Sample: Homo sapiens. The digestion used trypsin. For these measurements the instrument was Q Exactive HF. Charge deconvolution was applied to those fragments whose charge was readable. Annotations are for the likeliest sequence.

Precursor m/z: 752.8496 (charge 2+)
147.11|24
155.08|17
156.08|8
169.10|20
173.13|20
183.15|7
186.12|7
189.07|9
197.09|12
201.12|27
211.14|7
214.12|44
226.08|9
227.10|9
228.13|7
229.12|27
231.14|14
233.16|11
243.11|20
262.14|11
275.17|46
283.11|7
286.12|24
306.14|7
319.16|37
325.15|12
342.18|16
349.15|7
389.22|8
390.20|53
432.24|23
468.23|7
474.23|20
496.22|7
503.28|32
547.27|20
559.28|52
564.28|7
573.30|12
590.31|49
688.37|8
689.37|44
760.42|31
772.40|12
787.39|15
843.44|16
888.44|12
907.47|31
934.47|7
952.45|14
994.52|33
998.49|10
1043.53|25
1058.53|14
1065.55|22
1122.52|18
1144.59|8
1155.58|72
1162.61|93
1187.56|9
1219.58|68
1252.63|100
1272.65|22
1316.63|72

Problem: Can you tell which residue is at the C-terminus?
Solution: Lysine [K].

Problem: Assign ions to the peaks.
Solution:
* 147.11 = y1
* 189.07 = b2
* 262.14 = y2
* 286.12 = b3
* 319.16 = y3
* 432.24 = y4
* 503.28 = y5
* 772.40 = y7-CH4SO
* 843.44 = y8-CH4SO
* 1058.53 = y10-CH4SO
* 1122.52 = y10
* 1155.58 = y11-CH4SO
* 1219.58 = y11
* 1252.63 = y12-CH4SO
* 1316.63 = y12

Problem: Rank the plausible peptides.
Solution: MGPPSQAM(+15.99)WALGDK [98%]